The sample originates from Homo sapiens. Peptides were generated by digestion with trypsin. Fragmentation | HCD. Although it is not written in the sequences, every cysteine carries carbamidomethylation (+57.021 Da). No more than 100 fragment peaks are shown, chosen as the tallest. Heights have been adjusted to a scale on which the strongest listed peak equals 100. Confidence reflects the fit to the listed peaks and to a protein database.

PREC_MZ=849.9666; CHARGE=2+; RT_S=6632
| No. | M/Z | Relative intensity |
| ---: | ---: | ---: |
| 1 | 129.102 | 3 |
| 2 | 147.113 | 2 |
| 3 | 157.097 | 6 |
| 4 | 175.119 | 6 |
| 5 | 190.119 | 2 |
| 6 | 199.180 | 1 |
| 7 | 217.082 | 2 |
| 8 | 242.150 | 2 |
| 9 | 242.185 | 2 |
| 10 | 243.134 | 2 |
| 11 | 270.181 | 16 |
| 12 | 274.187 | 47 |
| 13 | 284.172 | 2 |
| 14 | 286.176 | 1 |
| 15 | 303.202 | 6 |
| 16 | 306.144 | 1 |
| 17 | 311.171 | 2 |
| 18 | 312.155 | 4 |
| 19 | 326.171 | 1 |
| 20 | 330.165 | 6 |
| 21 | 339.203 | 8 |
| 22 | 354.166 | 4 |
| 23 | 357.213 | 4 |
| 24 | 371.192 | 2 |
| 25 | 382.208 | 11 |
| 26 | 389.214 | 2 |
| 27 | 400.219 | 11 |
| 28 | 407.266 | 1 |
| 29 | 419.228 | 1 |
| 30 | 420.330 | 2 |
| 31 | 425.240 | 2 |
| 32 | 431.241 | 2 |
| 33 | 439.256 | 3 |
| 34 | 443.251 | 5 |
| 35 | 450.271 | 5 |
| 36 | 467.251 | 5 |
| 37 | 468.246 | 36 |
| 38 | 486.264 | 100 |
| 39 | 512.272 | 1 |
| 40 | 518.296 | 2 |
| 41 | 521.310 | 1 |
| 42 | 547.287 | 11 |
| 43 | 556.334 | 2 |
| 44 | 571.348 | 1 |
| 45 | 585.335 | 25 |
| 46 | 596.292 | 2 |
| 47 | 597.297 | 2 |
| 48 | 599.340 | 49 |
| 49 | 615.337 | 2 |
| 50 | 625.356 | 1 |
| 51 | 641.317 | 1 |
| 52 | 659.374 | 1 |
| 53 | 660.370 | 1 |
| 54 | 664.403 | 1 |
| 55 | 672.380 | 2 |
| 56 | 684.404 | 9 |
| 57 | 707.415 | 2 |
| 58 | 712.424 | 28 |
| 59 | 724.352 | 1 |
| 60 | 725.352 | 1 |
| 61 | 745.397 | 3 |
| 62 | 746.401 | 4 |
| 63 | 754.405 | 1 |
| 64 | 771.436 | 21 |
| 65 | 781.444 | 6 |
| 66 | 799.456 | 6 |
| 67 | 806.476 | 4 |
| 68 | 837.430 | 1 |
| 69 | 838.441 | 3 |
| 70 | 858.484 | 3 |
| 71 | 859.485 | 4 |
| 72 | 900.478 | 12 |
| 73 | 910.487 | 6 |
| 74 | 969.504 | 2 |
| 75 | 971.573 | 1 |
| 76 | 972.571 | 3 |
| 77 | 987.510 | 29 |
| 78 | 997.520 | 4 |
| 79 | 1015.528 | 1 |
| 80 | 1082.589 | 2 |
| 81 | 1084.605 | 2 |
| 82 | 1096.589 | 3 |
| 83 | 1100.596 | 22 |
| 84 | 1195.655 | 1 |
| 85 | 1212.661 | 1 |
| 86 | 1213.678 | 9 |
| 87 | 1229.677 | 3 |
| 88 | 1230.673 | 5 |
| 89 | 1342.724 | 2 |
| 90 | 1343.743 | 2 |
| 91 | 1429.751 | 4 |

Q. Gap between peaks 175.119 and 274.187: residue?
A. The gap amounts to 99.068; the matching residue is valine (V) at residue mass 99.068.

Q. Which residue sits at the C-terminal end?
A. Arginine (R).

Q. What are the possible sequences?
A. [Carbamyl]-LISEILSESVVPDVR - 0.99

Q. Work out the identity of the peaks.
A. 129.102 a1+; 157.097 b1+; 175.119 y1+; 217.082 internal SE; 242.185 a2+; 243.134 internal EI; 270.181 b2+; 274.187 y2+; 286.176 internal SVV; 312.155 internal VPD; 330.165 internal ISE; 339.203 b3-H2O+; 357.213 b3+; 389.214 y3+; 443.251 internal ISEI; 468.246 b4-H2O+; 571.348 a5+; 585.335 y5+; 599.340 b5+; 684.404 y6+; 712.424 b6+; 754.405 y7-NH3+; 771.436 y7+; 781.444 b7-H2O+; 799.456 b7+; 900.478 y8+; 910.487 b8-H2O+; 969.504 y9-H2O+; 987.510 y9+; 997.520 b9-H2O+; 1015.528 b9+; 1082.589 y10-H2O+; 1096.589 b10-H2O+; 1100.596 y10+; 1195.655 b11-H2O+; 1342.724 y12+; 1429.751 y13+

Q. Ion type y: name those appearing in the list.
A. y1, y2, y3, y5, y6, y7, y8, y9, y10, y12 and y13.

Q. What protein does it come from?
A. SWI/SNF-related matrix-associated actin-dependent regulator of chromatin subfamily E member 1 (SMARCE1, Q969G3), residues 202 to 216.